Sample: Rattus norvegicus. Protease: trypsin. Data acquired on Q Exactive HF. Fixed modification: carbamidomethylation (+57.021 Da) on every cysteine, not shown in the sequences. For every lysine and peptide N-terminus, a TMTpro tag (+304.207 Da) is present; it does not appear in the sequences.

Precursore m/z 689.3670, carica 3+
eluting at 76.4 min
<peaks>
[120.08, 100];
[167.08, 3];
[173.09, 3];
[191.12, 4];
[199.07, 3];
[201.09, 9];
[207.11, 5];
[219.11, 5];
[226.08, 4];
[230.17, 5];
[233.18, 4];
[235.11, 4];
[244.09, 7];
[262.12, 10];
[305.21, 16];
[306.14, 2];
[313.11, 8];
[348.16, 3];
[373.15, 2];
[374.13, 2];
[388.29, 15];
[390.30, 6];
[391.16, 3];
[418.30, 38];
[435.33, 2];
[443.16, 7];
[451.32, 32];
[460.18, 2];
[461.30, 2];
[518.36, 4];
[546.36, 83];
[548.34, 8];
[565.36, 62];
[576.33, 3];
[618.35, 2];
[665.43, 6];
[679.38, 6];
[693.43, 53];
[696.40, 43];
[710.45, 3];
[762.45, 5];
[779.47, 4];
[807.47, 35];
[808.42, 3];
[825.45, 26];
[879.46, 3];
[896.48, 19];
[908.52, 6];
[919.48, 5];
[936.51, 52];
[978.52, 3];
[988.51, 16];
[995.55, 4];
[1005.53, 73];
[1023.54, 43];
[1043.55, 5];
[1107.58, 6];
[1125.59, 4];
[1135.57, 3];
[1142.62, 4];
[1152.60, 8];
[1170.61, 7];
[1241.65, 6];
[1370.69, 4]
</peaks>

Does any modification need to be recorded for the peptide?
Modifications to report: none.

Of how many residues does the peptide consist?
Length: 12 residues.

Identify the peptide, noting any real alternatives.
IQFNESFAEMNK (99%)

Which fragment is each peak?
Imm-F: 120.08
b2: 546.36
b6-H2O: 1005.53
y2: 565.36
b3: 693.43
b5: 936.51
y3: 696.40
b6: 1023.54
b1: 418.30
b4: 807.47
y1: 451.32
y4: 825.45
y5: 896.48
whole tag: 305.21
FN internal: 262.12
AE internal: 201.09
y2-NH3: 548.34
b7-H2O: 1152.60
b7: 1170.61
NE internal: 244.09
a3: 665.43
a1: 390.30
a5: 908.52
y3-NH3: 679.38
b8: 1241.65
b5-NH3: 919.48
SF-CO internal: 207.11
FA internal: 219.11
y6: 1043.55
a7: 1142.62
SF internal: 235.11
NE-H2O internal: 226.08
a6: 995.55
FA-CO internal: 191.12
b9: 1370.69
a4: 779.47
a2: 518.36
AE-CO internal: 173.09
FNE internal: 391.16
FAE internal: 348.16
y5-NH3: 879.46
y4-NH3: 808.42
SFA internal: 306.14
FNE-H2O internal: 373.15